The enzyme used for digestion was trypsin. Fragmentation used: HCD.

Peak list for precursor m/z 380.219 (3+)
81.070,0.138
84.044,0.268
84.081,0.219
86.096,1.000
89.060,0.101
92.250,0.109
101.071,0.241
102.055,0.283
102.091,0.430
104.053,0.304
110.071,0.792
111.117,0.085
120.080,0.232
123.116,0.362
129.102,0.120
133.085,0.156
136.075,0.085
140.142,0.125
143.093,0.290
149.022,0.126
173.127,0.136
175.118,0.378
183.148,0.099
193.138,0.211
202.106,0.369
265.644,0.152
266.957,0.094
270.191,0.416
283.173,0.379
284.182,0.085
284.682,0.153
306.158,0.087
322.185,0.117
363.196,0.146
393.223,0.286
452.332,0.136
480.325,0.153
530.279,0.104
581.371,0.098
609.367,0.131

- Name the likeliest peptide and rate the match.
  1) RLPIEHAFR	99%

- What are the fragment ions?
  84.044 → imm E-H2O
86.096 → imm L/I
102.055 → imm E
110.071 → imm H
120.080 → imm F
175.118 → y1
265.644 → y4 2+
270.191 → b2
322.185 → y2
393.223 → y3
452.332 → a4
480.325 → b4
530.279 → y4
581.371 → a5
609.367 → b5

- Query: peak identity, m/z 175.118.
  m/z: 175.118 | Ion: y1 | Description: the last residue (R), charge 1+

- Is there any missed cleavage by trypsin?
  Missed after R1; count 1.